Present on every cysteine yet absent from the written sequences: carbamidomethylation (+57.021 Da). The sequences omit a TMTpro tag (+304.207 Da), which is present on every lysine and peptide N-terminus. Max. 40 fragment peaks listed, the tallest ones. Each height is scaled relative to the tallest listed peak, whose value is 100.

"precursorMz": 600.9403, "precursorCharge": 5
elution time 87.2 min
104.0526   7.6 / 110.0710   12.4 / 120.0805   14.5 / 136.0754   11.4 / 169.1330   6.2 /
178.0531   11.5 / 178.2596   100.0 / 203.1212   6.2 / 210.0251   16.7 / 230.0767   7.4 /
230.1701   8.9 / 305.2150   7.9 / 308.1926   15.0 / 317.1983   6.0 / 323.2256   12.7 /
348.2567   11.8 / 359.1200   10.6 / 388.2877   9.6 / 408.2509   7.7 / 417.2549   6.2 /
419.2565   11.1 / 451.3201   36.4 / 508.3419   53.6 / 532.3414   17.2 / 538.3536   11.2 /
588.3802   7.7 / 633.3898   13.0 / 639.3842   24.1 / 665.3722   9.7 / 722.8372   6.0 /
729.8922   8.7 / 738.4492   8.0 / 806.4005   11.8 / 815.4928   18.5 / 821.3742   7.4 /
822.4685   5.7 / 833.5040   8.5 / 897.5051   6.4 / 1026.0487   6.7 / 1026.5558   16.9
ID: NITLSLVANPSHLEAADPVVM(ox)GK (prob. 0.40); alternatively NITLSLVANPSHLEAADP(ox)VVMGK (prob. 0.40); alternatively NITLSLVANPSH(ox)LEAADPVVMGK (prob. 0.05)
The doubt is over which residue is modified.
Protein's organism: Mus musculus
Precursor neutral mass: 2999.665 Da
Marked peaks (top candidate):
104.0526  M immonium
110.0710  H immonium
305.2150  cleaved tag
419.2565  b1
451.3201  y1
508.3419  y2
532.3414  b2
633.3898  b3
815.4928  b5-H2O
833.5040  b5
897.5051  b14^2
1026.0487  b17^2

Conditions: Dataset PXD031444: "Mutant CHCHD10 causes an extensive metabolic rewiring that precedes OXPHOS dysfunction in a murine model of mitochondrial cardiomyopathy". In terms of species, the sample is from Mus musculus. The digest was prepared with trypsin. The instrument was Orbitrap Fusion Lumos, and the fragmentation method was HCD.